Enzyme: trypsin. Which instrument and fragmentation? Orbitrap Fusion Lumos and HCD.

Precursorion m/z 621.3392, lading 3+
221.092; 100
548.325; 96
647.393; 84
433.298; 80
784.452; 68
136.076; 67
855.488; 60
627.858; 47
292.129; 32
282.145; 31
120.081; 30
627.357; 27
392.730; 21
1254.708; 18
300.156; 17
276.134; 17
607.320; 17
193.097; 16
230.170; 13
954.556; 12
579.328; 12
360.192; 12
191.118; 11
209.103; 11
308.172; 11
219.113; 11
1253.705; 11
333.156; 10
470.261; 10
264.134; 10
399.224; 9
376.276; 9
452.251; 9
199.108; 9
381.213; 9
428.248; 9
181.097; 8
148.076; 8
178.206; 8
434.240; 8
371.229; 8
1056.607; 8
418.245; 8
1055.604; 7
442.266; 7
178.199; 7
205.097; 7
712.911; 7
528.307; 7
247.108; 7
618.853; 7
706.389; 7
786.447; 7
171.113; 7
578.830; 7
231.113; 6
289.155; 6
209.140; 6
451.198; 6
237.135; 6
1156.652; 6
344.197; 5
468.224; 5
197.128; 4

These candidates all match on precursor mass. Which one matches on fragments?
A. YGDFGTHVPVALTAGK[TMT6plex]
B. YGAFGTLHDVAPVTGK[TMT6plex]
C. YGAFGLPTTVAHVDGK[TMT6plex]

Answer: C
Series b and y, matched ions: 3 for A, 4 for B and 17 for C.

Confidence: confident
Interpreted peaks:
376.276 → y1
433.298 → y2
548.325 → y3
647.393 → y4
784.452 → y5
392.730 → y5(2+)
855.488 → y6
428.248 → y6(2+)
954.556 → y7
1055.604 → y8
528.307 → y8(2+)
1156.652 → y9
578.830 → y9(2+)
1253.705 → y10
627.357 → y10(2+)
221.092 → b2
292.129 → b3
193.097 → a2
264.134 → a3
171.113 → internal GL
181.097 → internal PT-H2O
191.118 → internal AF-CO
199.108 → internal PT
205.097 → internal FG
209.103 → internal AH
209.140 → internal HV-CO
219.113 → internal AF
237.135 → internal HV
276.134 → internal GAF
282.145 → internal PTT-H2O
300.156 → internal PTT
308.172 → internal VAH
333.156 → internal GAFG
399.224 → internal PTTV
470.261 → internal PTTVA
607.320 → internal PTTVAH
120.081 → imm(F)
136.076 → imm(Y)
230.170 → cleaved tag
1056.607 → y8+i